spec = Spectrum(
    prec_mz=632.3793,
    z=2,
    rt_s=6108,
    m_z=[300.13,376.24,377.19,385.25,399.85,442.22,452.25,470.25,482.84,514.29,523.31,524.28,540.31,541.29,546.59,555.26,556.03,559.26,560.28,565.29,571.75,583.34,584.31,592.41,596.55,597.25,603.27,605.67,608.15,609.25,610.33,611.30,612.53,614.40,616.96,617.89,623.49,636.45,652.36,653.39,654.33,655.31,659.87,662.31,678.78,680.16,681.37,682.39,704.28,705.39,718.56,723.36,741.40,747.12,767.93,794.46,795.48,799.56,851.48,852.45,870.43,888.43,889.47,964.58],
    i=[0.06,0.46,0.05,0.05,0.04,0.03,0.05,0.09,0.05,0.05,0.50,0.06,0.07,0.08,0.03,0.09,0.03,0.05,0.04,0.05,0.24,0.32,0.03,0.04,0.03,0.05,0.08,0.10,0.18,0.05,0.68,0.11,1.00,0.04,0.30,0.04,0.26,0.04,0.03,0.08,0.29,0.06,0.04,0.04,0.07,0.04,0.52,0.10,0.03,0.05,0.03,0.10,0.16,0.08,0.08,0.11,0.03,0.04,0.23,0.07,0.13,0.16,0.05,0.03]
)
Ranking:
  IADLGLASFK(+229.16)	99%
Modifications: a TMT 6/10/11-plex tag on K10 | Molecular formula: C56[13C]4H99N12[15N]O16 | Monoisotopic mass: 1262.7437 Da | Matched intensity: 61% | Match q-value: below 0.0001 | From protein: Receptor-interacting serine/threonine-protein kinase 1 (RIPK1, Q13546) | Residues: 154-163 | Measured neutral mass: 1262.744 Da
Fragment ions: 300.13: b3, 376.24: y1, 377.19: y1 13C, 385.25: a4, 442.22: a5, 452.25: b5-H2O, 470.25: b5, 523.31: y2, 524.28: y2 13C, 540.31: y8++, 565.29: b6-H2O, 583.34: b6, 584.31: b6 13C, 592.41: y3-H2O, 610.33: y3, 611.30: y3 13C, 623.49: p-H2O++, 654.33: b7, 655.31: b7 13C, 681.37: y4, 682.39: y4 13C, 723.36: b8-H2O, 741.40: b8, 794.46: y5, 795.48: y5 13C, 851.48: y6, 852.45: y6 13C, 870.43: b9-H2O, 888.43: b9, 889.47: b9 13C, 964.58: y7

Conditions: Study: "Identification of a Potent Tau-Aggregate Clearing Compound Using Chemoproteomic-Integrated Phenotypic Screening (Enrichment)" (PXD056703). Material from Homo sapiens was analysed. The sample: strain: SH-SY5Y; material: cell lysate; extract: streptavidin enrichment of probe-labelled proteins. Proteolysis: trypsin. Instrument = Orbitrap Fusion Lumos; fragmentation = CID. Fragment m/z values are accurate only to about 0.5.